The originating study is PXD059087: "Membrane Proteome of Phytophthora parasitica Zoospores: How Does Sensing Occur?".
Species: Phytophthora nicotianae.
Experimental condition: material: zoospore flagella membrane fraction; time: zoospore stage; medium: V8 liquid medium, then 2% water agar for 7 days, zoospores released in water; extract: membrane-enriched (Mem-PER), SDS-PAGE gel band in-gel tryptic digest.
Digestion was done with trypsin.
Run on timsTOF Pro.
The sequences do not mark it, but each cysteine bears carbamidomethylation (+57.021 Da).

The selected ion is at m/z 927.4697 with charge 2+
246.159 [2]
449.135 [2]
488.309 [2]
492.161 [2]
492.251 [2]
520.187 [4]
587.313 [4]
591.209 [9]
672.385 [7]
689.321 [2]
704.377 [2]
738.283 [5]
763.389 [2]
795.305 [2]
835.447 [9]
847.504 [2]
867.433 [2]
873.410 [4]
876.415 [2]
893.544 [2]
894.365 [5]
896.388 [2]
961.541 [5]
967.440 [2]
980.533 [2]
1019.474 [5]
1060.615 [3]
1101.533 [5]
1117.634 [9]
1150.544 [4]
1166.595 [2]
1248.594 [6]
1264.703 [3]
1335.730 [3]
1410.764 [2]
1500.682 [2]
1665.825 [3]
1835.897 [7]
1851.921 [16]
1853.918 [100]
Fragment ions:
- y2, 246.159
- y6, 672.385
- y7, 835.447
- b9, 1019.474
- y9, 1166.595
- y14-H2O, 1665.825
- parent, 1853.918
Candidate peptides:
- GLGTTEEW[+31.9898]IYPVVMAR	25%
- GLGTTEEWIYPVVM[+31.9898]AR	10%
Same sequence; the site is what is uncertain.
Neutral mass: 1852.925 Da